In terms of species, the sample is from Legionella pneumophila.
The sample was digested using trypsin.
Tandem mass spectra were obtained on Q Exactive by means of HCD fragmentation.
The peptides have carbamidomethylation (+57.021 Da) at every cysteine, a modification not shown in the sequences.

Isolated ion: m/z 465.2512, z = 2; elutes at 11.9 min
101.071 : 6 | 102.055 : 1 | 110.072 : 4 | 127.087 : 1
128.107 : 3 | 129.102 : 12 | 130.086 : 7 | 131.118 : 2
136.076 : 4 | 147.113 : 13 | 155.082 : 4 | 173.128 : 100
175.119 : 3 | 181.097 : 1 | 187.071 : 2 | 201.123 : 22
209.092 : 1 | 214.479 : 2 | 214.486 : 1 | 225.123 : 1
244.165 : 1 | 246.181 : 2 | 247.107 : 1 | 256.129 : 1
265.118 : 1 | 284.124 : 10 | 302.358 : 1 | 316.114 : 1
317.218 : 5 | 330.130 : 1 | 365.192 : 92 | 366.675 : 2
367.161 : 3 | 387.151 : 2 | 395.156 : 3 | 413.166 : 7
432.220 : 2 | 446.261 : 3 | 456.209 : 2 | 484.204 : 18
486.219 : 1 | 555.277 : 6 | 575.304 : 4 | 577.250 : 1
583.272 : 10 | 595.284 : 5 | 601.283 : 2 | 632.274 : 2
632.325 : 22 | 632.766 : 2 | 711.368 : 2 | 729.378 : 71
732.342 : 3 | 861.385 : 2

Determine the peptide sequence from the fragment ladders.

The precursor ion (m/z 465.2512, charge 2+) has a neutral mass of 928.488 Da.

y series (read from the C-terminus; start 19.018, water plus a proton):
y1 147.113: +128.095 = K
y2 246.181: +99.068 = V
y3 317.218: +71.037 = A
y4 446.261: +129.043 = E
y5 575.304: +129.043 = E
y6 632.325: +57.021 = G
y7 729.378: +97.053 = P
Whole peptide (MH+) minus the last y ion: 200.12 = possibly L/I + S, or T + V (order not shown)

Combined: [gap 200.12]PGEEAVK. These steps give only the mass of each gap.

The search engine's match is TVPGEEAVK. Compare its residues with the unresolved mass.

- TV: calculated 200.116, observed 200.12
Total: 928.487 Da calculated, 928.488 Da from the precursor.

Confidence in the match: 0.99
Annotated peaks: 173.128 -> a2, 365.192 -> y7(2+), 729.378 -> y7, 632.325 -> y6, 201.123 -> b2, 484.204 -> internal-PGEEA, 147.113 -> y1, 129.102 -> y1-18, 583.272 -> internal-PGEEAV, 284.124 -> internal-PGE, 130.086 -> y1-17, 413.166 -> internal-PGEE, 317.218 -> y3, 155.082 -> internal-PG, 575.304 -> y5, 446.261 -> y4, 246.181 -> y2, 711.368 -> y7-18, 387.151 -> internal-GEEA, 187.071 -> internal-GE, 127.087 -> internal-PG-28, 330.130 -> internal-EEA, 102.055 -> imm. E, 316.114 -> internal-GEE